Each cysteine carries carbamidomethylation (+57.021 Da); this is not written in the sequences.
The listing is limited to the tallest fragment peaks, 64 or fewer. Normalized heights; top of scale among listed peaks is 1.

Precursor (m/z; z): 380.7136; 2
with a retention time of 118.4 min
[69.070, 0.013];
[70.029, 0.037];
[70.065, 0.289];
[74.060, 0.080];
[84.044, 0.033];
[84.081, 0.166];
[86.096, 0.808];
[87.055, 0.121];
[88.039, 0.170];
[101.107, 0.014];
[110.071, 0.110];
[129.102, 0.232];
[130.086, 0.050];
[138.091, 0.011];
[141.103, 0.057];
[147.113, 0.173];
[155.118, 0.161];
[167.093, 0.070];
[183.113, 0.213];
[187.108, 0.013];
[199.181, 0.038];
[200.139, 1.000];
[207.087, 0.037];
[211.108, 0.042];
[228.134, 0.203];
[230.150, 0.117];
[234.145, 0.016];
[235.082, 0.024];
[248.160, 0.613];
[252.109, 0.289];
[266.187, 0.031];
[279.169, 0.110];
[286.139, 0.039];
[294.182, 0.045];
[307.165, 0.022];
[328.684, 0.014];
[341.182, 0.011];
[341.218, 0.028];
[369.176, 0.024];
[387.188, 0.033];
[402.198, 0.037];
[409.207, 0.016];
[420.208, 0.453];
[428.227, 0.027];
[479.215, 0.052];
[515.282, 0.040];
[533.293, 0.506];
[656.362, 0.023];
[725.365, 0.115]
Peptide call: NLIGDTK
Assignment confidence: 0.90
Modified residues: none; Formula: C32H57N9O12; Calculated mass: 759.4127 Da; Error: -0.0 ppm; Matched intensity: 72%; Backbone bonds with an ion: 4 of 6; Precursor neutral mass: 759.413 Da
Labelled peaks:
mz,ion
74.060,immonium T
84.081,immonium K-NH3
86.096,immonium L/I
87.055,a1
88.039,immonium D
101.107,immonium K
129.102,y1-H2O
130.086,y1-NH3
147.113,y1
200.139,a2
211.108,b2-NH3
228.134,b2
230.150,y2-H2O
248.160,y2
286.139,IGD internal
341.218,b3
387.188,IGDT internal
402.198,y4-H2O
420.208,y4
515.282,y5-H2O
533.293,y5

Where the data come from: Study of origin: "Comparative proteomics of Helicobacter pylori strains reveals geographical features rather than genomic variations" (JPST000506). Recorded for this sample: organism: Helicobacter pylori. Digestion was done with trypsin.